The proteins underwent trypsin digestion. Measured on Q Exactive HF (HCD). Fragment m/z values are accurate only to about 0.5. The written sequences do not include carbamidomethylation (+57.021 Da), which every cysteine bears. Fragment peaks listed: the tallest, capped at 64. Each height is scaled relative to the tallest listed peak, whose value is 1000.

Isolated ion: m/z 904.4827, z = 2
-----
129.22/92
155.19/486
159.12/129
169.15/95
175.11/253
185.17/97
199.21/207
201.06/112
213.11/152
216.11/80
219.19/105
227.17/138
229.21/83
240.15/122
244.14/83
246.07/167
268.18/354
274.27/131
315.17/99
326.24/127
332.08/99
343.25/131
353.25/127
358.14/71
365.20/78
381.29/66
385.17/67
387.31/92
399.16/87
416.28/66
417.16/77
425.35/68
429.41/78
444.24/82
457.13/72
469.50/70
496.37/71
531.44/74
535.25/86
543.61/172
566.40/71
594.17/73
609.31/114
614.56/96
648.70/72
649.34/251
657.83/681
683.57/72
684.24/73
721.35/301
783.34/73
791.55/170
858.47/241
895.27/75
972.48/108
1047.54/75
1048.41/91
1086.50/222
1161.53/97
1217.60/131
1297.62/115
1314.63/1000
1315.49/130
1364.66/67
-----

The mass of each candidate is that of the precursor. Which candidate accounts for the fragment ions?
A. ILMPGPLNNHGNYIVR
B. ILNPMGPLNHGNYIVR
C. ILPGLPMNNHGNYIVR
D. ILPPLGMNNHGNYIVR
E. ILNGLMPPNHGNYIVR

ILPGLPMNNHGNYIVR, choice C. The b and y ions that match come to 13 for A, 9 for B, 15 for C, 12 for D and 11 for E.

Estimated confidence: high
Peak annotations:
175.11 → y1+
199.21 → a2+
227.17 → b2+
274.27 → y2+
353.25 → a4+
381.29 → b4+
387.31 → y3+
609.31 → y10++
657.83 → y11++
721.35 → y6+
791.55 → y14++
858.47 → y7+
972.48 → y8+
1086.50 → y9+
1217.60 → y10+
1297.62 → y11-NH3+
1314.63 → y11+
1315.49 → y11+ isotope